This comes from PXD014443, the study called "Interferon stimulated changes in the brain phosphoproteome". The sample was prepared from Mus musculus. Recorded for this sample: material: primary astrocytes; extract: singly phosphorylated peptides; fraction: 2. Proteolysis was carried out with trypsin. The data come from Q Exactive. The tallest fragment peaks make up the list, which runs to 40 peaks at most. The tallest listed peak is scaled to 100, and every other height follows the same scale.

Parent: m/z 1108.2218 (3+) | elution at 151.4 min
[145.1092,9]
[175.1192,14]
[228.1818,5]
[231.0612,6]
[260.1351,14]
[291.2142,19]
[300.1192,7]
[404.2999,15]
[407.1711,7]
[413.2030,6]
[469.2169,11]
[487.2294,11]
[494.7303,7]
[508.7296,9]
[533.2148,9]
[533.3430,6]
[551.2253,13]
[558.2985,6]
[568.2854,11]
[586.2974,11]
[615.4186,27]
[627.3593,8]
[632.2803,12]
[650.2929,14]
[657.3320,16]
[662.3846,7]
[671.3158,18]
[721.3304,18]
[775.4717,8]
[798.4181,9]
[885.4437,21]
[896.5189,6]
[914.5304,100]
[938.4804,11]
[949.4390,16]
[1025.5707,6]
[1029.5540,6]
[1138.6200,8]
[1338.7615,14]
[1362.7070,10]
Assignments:
mz,ion
145.1092,cleaved tag
175.1192,y1
260.1351,b1
300.1192,internal DPS
407.1711,b2
413.2030,internal LDPS
487.2294,b4-CH4SO
533.2148,b4-H2O
551.2253,b4
586.2974,b5-CH4SO
615.4186,y5
627.3593,internal PEAGK(itraq4)
632.2803,b5-H2O
650.2929,b5
657.3320,b6-CH4SO
721.3304,b6
885.4437,b8-CH4SO
896.5189,y8-H2O
914.5304,y8
949.4390,b8
1025.5707,y19-H3PO4^2
1029.5540,y9
1138.6200,y21-H3PO4^2
1338.7615,y12
Possible sequences: {"(itraq4)-DM(ox)GSVALDPEAGK(itraq4)GNAS(ph)PVLDPSDLILTR": "probable"}
PTMs: an iTRAQ 4-plex tag on the N-terminus, oxidation on M2, an iTRAQ 4-plex tag on K13 and phosphorylation on S17
Monoisotopic mass: 3321.6407 Da
Error: +0.9 ppm
Share of listed intensity explained: 70%
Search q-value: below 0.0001
Taxon: Mus musculus
Precursor neutral mass: 3321.644 Da